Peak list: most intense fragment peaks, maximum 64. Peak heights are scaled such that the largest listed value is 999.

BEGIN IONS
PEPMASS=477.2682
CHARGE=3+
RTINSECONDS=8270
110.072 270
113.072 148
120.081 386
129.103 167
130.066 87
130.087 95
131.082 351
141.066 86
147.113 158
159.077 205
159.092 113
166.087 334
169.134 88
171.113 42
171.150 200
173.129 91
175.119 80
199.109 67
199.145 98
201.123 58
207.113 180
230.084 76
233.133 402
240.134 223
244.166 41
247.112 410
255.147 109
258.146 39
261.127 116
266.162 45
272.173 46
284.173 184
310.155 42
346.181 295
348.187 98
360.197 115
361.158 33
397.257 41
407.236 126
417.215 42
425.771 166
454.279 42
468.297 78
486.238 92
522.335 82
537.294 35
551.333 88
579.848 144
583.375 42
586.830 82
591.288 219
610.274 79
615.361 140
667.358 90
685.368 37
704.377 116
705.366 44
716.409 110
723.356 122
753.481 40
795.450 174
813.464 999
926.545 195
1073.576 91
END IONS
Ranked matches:
* GTVVM[+15.9949]IPTFALHK (0.99)
Modifications: oxidation on M5
Molecular formula: C66H108N16O17S
Mass error: +2.0 ppm
Explained intensity: 70%
Fragment matches: y1 +K = 147.113, y2 +H = 284.173, y3 +L = 397.257, y4 +A = 468.297, y5 +F = 615.361, y6 +T = 716.409, y7 +P = 813.464, y7 2+ = 407.236, y8 +I = 926.545, y9 +M[+15.9949] = 1073.576, y9 2+ = 537.294, y10 2+ +V = 586.830, b2 +GT = 159.077, b3 +V = 258.146, y1-H2O = 129.103, y1-NH3 = 130.087, y2-H2O = 266.162, y7-H2O = 795.450, b2-H2O = 141.066, b3-H2O = 240.134, b5-H2O = 486.238, a2 = 131.082, internal-PT-CO = 171.113, internal-VV-CO = 171.150, internal-TV-CO = 173.129, internal-PT = 199.109, internal-VV = 199.145, internal-TV = 201.123, internal-M[+15.9949]I-CO = 233.133, internal-VM[+15.9949] = 247.112, internal-M[+15.9949]I = 261.127, internal-VVM[+15.9949] = 346.181, internal-VM[+15.9949]I = 360.197, internal-PTFA = 417.215, internal-PTFALH = 667.358, imm(H) = 110.072, imm(F) = 120.081
Probable second peptide in the scan: SAQHWLLDGFPR/3 at m/z 476.25, with y1 = 175.119, y2 = 272.173, y5 = 591.288, b5 = 610.274, y6 = 704.377, b6 = 723.356

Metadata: The sample derives from Mus musculus. Conditions of this sample: material: primary hepatocytes; genotype: liver-specific Cluh knockout. The digestion used trypsin. The measurements used Q Exactive as the mass spectrometer and HCD for fragmentation.